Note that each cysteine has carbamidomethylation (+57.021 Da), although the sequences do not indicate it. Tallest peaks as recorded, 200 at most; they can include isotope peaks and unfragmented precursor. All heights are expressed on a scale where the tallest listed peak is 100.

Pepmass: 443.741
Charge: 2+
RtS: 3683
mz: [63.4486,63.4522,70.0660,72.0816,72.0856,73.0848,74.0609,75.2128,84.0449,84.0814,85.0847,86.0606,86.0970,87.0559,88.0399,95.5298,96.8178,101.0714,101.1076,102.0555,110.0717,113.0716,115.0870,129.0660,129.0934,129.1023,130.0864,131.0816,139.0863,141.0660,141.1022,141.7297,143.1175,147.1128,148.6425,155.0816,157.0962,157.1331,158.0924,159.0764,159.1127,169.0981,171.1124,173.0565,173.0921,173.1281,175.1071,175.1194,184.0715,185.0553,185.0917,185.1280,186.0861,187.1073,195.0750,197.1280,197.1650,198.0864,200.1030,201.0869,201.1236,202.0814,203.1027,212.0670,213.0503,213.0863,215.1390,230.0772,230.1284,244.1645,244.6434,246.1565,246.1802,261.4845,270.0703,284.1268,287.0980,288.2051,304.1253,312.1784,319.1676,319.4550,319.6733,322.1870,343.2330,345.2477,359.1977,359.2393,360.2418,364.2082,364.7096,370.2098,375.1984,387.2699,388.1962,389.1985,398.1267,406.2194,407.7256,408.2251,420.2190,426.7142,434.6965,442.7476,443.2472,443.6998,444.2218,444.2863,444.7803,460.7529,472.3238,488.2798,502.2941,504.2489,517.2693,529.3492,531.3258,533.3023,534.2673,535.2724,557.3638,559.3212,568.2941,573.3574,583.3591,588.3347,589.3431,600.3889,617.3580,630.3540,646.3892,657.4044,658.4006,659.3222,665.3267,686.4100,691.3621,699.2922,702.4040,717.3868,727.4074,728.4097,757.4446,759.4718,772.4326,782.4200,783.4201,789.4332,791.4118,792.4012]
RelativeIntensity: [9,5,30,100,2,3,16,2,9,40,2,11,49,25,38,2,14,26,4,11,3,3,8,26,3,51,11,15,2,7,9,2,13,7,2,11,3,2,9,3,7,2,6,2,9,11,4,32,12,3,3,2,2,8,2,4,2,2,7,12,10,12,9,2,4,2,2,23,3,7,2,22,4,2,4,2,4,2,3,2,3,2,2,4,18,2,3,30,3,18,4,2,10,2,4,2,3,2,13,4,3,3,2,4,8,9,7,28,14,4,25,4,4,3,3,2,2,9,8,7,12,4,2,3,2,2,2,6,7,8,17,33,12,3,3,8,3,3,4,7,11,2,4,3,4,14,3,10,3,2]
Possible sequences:
- NDGQLLAR, very strong, 99%
Modifications: none
Formula: C36H63N13O13
Calculated monoisotopic mass: 885.4668 Da
Cleavages seen: 7 of 7
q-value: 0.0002
Order not fixed by the main ion series: none
Annotation: immonium L/I (86.0970), immonium D (88.0399), y6 (657.4044), y1 (175.1194), y3 (359.2393), immonium Q (101.0714), y4 (472.3238), a1 (87.0559), b2 (230.0772), y2 (246.1565), a2 (202.0814), immonium Q-NH3 (84.0449), y1-NH3 (158.0924), y5 (600.3889), y7 (772.4326), b2-NH3 (213.0503), b3 (287.0980), b3-NH3 (270.0703), y3 13C (360.2418), b4-NH3 (398.1267), y5-NH3 (583.3591), b2-H2O (212.0670)

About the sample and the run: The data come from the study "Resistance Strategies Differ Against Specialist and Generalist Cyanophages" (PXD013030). Sample conditions: organism: Synechococcus; treatment: uninfected. Enzyme: trypsin. Note that the data were acquired on Q Exactive with HCD fragmentation.